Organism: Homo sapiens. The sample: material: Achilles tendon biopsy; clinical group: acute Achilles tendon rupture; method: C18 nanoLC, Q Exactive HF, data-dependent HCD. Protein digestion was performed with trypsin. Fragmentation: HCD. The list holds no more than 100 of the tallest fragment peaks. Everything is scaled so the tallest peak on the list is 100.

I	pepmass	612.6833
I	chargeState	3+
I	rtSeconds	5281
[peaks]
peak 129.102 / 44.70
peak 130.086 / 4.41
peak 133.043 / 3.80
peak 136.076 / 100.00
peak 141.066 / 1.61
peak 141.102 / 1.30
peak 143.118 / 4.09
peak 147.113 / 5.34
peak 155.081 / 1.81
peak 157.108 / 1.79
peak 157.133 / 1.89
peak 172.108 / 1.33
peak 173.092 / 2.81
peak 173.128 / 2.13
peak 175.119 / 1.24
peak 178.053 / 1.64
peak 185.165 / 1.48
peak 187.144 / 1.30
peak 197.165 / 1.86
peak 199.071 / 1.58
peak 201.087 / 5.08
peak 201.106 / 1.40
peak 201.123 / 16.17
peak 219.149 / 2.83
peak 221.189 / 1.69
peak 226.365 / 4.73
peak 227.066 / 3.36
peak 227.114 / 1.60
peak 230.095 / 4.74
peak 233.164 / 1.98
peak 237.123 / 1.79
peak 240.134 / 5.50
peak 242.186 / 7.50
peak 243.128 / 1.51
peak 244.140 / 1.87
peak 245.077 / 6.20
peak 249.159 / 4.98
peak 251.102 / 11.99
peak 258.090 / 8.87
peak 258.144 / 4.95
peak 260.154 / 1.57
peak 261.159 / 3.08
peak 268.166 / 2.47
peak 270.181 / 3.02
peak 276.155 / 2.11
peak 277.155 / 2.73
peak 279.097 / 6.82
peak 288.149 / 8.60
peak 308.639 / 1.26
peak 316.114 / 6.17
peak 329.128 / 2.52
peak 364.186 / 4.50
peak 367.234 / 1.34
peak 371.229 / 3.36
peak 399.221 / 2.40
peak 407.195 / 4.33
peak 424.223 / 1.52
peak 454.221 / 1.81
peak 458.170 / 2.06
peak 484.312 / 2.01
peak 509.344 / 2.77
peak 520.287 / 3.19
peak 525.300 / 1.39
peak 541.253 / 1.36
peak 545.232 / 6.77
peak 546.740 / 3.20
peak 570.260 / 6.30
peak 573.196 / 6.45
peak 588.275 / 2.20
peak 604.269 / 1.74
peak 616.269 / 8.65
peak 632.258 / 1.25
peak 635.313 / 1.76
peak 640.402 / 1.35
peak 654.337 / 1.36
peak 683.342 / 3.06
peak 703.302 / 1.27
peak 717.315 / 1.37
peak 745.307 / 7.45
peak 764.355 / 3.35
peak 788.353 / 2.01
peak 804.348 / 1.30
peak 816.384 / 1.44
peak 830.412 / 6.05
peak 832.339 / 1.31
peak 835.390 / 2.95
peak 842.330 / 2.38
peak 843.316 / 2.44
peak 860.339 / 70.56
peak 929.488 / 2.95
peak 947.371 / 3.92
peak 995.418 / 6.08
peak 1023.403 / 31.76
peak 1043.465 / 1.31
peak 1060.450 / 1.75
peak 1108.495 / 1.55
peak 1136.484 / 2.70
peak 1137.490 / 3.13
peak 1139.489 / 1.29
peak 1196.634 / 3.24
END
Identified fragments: 147.113 (y1) | 276.155 (y2) | 407.195 (y3) | 570.260 (y4) | 683.342 (y5) | 830.412 (y6) | 929.488 (y7) | 1196.634 (y10) | 270.181 (b2) | 399.221 (b3) | 640.402 (b5) | 130.086 (y1-NH3) | 258.144 (y2-H2O) | 129.102 (a1) | 242.186 (a2) | 371.229 (a3) | 268.166 (internal LPG) | 367.234 (internal PGLV) | 424.223 (internal FLY) | 484.312 (internal LEKL) | 136.076 (imm Y)
Likeliest peptide: [Carbamidomethyl]-VLEKLPGLVFLYMEK
How sure: moderate, 75%
Neutral mass: 1835.028 Da